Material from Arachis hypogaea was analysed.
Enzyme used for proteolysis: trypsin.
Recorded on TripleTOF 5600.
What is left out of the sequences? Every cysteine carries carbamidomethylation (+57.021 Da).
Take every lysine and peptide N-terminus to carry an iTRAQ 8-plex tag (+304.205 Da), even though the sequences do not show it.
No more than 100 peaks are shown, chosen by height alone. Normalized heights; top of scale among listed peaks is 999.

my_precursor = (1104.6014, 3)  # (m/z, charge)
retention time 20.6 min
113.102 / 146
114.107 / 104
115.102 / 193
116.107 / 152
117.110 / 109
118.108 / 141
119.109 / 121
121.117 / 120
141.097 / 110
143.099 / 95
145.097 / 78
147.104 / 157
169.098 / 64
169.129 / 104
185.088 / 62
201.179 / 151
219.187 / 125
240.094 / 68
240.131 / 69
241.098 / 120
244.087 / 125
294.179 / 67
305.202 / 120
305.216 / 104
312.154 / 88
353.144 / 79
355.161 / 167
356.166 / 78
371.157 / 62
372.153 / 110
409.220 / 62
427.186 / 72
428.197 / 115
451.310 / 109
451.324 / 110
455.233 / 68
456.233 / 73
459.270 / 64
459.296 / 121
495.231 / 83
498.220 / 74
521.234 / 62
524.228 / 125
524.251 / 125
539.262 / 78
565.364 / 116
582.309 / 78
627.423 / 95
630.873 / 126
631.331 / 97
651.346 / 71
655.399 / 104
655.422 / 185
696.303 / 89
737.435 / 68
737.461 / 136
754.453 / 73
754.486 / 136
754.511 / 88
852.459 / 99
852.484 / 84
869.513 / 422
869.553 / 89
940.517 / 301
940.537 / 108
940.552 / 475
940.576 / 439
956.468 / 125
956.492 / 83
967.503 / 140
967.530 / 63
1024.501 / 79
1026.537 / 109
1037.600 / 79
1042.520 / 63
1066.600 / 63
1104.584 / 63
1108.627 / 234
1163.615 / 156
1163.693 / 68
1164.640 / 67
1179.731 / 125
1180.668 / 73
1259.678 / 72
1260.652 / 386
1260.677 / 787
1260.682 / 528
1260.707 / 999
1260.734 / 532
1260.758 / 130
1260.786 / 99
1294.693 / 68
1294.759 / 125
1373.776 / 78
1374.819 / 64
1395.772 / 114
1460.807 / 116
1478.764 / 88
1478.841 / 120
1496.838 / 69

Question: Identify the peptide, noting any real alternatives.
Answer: PGPVVDAPAADTTADQQLPPVDDATNK
Certainty: almost certain, 99%

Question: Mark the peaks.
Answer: 113.10 reporter ion, 114.11 reporter ion, 115.10 reporter ion, 116.11 reporter ion, 117.11 reporter ion, 118.11 reporter ion, 119.11 reporter ion, 121.12 reporter ion, 312.15 internal-PVD, 355.16 internal-DAPA, 356.17 internal-DAPA M+1, 372.15 internal-DQQ, 427.19 internal-PVDD, 451.32 y1, 459.30 b2, 498.22 internal-PVDDA, 565.36 y2, 582.31 y8++, 655.40 b4, 737.44 y4, 754.49 b5, 852.48 y5, 869.51 b6, 940.54 b7, 967.50 y6, 1037.60 b8, 1104.58 p+++, 1108.63 b9, 1163.62 y8, 1260.68 y9, 1294.69 b11, 1373.78 y10, 1395.77 b12, 1478.76 b13-H2O

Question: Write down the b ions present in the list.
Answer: b2, b4, b5, b6, b7, b8, b9, b11 and b12.

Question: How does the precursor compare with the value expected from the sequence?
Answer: Theoretical m/z 1104.5787; mass error +20.6 ppm.

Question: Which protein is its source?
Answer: NAC-A/B domain-containing protein (Ahy_B10g103956, A0A444X4F5), residues 3 to 29; the same sequence is also encoded elsewhere (other genes: 1).